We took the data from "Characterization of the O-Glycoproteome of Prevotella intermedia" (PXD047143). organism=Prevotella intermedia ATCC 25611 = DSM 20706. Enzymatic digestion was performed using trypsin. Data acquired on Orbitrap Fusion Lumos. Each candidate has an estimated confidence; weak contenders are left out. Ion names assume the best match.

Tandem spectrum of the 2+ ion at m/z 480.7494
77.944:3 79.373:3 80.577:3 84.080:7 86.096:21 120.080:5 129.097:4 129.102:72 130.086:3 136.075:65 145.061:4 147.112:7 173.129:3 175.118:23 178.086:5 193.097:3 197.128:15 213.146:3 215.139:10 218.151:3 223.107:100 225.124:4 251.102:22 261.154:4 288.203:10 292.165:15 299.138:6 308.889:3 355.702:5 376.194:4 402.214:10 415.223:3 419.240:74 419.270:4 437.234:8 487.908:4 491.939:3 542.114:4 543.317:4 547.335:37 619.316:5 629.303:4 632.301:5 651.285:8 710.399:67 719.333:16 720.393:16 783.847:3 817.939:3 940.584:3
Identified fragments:
| m/z | ion |
|---|---|
| 175.118 | y1 +R |
| 419.240 | y3 +PF |
| 547.335 | y4 +K |
| 710.399 | y5 +Y |
| 355.702 | y5(2+) |
| 437.234 | y6(2+) +Y |
| 251.102 | b2 +SY |
| 402.214 | y3-17 |
| 223.107 | a2 |
| 292.165 | internal-YK |
| 84.080 | K-17 immonium |
| 120.080 | F immonium |
| 136.075 | Y immonium |
Call: SYYKPFR (confidence 0.95)
Calculated monoisotopic mass: 959.4865 Da
Mass error: -2.3 ppm
Bond coverage: 5 of 6
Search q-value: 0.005
Precursor neutral mass: 959.484 Da
Order not fixed by the main ion series: P5-F6